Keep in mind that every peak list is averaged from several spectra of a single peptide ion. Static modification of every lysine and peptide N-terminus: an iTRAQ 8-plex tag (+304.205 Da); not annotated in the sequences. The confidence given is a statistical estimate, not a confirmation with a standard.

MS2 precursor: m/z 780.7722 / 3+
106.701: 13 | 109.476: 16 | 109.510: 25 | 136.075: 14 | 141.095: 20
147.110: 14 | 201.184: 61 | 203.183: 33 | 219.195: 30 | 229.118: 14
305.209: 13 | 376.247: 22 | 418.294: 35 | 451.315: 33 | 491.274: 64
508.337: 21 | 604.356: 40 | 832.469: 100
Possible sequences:
1) ADLLDINGQIFAEQGK	0.90
Modifications: only the fixed ones | Chemical formula: C90[13C]14H170N26[15N]2O32 | Calculated mass: 2339.2946 Da | Bonds covered: 6 of 15 | Order taken from the database: L4-D5, I6-Q14
Ion assignments: 229.118 is internal-DL | 305.209 is whole tag | 376.247 is b1 | 451.315 is y1 | 491.274 is b2 | 508.337 is y2 | 604.356 is b3 | 832.469 is b5

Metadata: Sampled organism(s): Arabidopsis thaliana. MS/MS fragmentation: HCD.